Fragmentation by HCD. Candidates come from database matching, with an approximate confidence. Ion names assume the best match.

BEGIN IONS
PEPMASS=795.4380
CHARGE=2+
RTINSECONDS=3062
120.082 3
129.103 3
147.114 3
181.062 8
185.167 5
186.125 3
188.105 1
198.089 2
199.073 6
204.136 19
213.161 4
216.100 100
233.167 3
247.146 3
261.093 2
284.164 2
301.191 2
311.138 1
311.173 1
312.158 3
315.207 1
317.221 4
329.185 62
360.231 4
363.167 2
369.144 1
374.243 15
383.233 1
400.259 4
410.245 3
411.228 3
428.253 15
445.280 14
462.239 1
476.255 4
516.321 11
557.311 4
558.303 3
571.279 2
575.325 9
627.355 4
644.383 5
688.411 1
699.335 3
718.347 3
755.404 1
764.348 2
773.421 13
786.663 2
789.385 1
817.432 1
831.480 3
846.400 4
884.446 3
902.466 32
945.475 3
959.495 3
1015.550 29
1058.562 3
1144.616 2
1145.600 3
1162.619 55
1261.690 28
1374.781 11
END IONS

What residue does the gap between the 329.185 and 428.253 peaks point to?
Between the peaks lies a gap of 99.068, matching valine (V), for which the residue mass is 99.068.

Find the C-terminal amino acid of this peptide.
Residue: lysine (K).

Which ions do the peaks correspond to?
m/z 147.114: y1+ +K
m/z 204.136: y2+ +G
m/z 317.221: y3+ +I
m/z 374.243: y4+ +G
m/z 445.280: y5+ +A
m/z 516.321: y6+ +A
m/z 644.383: y7+ +Q
m/z 773.421: y8+ +E
m/z 902.466: y9+ +E
m/z 1015.550: y10+ +I
m/z 1162.619: y11+ +F
m/z 1261.690: y12+ +V
m/z 1374.781: y13+ +I
m/z 216.100: b2+ +SQ
m/z 329.185: b3+ +I
m/z 428.253: b4+ +V
m/z 575.325: b5+ +F
m/z 688.411: b6+ +I
m/z 1145.600: b10+
m/z 129.103: y1-H2O+
m/z 186.125: y2-H2O+
m/z 627.355: y7-NH3+
m/z 755.404: y8-H2O+
m/z 884.446: y9-H2O+
m/z 1144.616: y11-H2O+
m/z 198.089: b2-H2O+
m/z 199.073: b2-NH3+
m/z 311.173: b3-H2O+
m/z 312.158: b3-NH3+
m/z 410.245: b4-H2O+
m/z 411.228: b4-NH3+
m/z 557.311: b5-H2O+
m/z 558.303: b5-NH3+
m/z 188.105: a2+
m/z 301.191: a3+
m/z 400.259: a4+
m/z 185.167: internal-IV-CO
m/z 213.161: internal-IV
m/z 247.146: internal-VF
m/z 360.231: internal-IVF
m/z 120.082: immonium F

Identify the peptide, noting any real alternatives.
{"SQIVFIEEQAAGIGK": "99%"}

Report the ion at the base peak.
The ion observed at m/z 216.100 is b2+. It represents the first 2 residues (SQ), charge 1+.